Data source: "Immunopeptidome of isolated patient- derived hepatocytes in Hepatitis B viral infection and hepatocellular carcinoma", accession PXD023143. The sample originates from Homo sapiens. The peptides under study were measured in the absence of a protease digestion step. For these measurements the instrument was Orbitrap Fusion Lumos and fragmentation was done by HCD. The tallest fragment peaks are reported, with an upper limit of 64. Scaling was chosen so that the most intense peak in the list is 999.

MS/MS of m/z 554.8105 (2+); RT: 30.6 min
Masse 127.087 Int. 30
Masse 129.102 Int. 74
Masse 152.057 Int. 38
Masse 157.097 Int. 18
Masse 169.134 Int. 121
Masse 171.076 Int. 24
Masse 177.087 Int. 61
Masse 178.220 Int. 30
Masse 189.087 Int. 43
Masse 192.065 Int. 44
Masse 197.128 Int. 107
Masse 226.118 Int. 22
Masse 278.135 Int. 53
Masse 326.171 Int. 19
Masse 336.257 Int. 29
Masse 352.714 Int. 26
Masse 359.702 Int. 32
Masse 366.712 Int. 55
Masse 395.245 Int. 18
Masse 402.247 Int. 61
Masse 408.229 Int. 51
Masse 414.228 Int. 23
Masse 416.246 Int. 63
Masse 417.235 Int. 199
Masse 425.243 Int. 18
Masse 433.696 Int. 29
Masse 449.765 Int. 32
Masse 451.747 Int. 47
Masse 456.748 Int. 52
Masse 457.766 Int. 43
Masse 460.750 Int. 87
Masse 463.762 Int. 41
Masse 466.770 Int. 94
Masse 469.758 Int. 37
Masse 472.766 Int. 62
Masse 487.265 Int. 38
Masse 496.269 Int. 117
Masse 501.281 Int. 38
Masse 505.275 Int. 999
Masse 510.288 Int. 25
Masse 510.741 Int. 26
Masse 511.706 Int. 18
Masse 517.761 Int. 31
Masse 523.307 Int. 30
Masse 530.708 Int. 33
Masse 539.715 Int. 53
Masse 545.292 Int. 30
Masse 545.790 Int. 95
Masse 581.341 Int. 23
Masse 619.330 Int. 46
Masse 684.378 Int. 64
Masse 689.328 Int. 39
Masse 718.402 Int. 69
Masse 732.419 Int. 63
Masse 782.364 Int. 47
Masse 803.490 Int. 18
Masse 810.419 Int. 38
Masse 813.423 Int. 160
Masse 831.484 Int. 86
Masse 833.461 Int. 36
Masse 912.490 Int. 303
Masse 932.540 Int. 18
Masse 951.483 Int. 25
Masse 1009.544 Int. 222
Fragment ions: a2 169.134 | internal TS-H2O 171.076 | y2 177.087 | internal TS 189.087 | b2 197.128 | y3 278.135 | internal PVE 326.171 | b6 2+ 359.702 | b7 2+ 416.246 | b4 425.243 | y8 2+ 456.748 | b8-H2O 2+ 457.766 | b8 2+ 466.770 | y9-H2O 2+ 496.269 | b9-H2O 2+ 501.281 | y9 2+ 505.275 | b9 2+ 510.288 | b5 581.341 | internal PVERH 619.330 | y6 684.378 | b6 718.402 | internal PVERHL 732.419 | a7 803.490 | y7 813.423 | b7 831.484 | y8 912.490 | b8 932.540 | y9 1009.544
Proposed peptide: VPVERHLTSA
Certainty: 99%
Monoisotopic mass: 1107.6037 Da; Matched intensity: 65%; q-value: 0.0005; Protein: Ligand of Numb protein X 2 (LNX2, Q8N448); Residues: 186-195; Protein's organism: Homo sapiens; Residues whose order the peaks leave open: none